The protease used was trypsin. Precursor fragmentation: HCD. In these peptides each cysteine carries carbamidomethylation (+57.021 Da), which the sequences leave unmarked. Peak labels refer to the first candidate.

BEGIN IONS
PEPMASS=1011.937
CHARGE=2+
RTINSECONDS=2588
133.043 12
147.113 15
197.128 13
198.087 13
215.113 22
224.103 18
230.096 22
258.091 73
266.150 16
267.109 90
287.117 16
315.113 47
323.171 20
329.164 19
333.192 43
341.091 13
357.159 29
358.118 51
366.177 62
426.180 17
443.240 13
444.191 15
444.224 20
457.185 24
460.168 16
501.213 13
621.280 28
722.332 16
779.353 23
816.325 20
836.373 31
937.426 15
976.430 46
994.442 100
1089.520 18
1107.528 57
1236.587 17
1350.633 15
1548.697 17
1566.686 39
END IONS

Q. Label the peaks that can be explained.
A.
y1 +K	147.11
y2 +W	333.19
y4 +CQ	621.28
y5 +T	722.33
y6 +G	779.35
y7 +G	836.37
y8 +T	937.43
y9 +G	994.44
y10 +I	1107.53
y14	1566.69
b2 +[+43.0058]-GP	198.09
b3 +C	358.12
b4 +V	457.19
y3-18	443.24
y3-17	444.22
y9-18	976.43
y10-18	1089.52
y14-18	1548.70
int PC-28	230.10
int PC	258.09
int PCV	357.16
int PCVS	444.19
int SENE	460.17
Imm-C(cam)	133.04

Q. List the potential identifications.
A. [+43.0058]-GPCVSENEIGTGGTCQWK, high, 99%

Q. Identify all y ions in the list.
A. y1, y2, y4, y5, y6, y7, y8, y9, y10 and y14.

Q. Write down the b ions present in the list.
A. b2, b3 and b4.